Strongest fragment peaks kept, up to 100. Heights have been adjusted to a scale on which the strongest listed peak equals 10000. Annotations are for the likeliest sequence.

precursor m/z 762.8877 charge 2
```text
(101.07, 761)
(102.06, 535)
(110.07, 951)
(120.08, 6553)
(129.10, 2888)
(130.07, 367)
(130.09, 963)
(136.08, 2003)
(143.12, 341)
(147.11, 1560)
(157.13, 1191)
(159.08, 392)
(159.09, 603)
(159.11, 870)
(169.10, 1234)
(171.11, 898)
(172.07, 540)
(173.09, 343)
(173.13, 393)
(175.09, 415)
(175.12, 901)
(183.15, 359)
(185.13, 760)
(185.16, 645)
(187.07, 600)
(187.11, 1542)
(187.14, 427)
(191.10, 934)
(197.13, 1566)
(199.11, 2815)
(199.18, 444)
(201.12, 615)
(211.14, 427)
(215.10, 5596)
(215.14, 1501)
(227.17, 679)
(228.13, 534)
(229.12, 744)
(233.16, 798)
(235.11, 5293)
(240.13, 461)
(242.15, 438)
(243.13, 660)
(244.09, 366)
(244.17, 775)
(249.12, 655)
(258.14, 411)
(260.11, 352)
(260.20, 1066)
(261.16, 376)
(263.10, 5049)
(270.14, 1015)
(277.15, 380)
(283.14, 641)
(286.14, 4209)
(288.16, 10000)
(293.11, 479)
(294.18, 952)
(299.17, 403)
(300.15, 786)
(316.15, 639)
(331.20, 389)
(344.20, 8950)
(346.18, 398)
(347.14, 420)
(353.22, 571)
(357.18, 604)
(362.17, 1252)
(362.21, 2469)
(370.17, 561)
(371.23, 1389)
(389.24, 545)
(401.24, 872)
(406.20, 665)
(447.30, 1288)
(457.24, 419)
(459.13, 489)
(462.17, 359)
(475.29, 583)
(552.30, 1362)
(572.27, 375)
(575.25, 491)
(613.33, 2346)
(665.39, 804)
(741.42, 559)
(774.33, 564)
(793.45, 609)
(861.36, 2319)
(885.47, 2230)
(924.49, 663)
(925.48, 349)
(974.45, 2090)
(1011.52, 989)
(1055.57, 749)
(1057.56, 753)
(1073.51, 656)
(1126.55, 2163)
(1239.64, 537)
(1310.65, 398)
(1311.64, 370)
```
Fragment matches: 147.11 y1; 260.20 y2; 389.24 y3; 552.30 y4; 665.39 y5; 793.45 y6; 924.49 y7; 1011.52 y8; 1126.55 y9; 1239.64 y10; 1310.65 y11; 215.10 b2; 286.14 b3; 129.10 y1-H2O; 130.09 y1-NH3; 371.23 y3-H2O; 187.11 a2; 258.14 a3; 300.15 internal DAL; 316.15 internal LN(deam)S; 347.14 internal SMQ; 406.20 internal LYE; 462.17 internal N(deam)SMQ; 101.07 Imm-Q; 102.06 Imm-E; 136.08 Imm-Y
Peptide candidates:
1) VDALN(deam)SMQLYEIK (0.99)
Mods: deamidation on N5
Chemical formula: C67H109N15O23S
Calculated mass: 1523.7541 Da
Precursor mass error: +4.4 ppm
Bonds covered: 11 of 12
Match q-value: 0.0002
Measured neutral mass: 1523.761 Da

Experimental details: The biological material was derived from Drosophila melanogaster. The enzyme used for digestion was trypsin. Acquired on Q Exactive with HCD.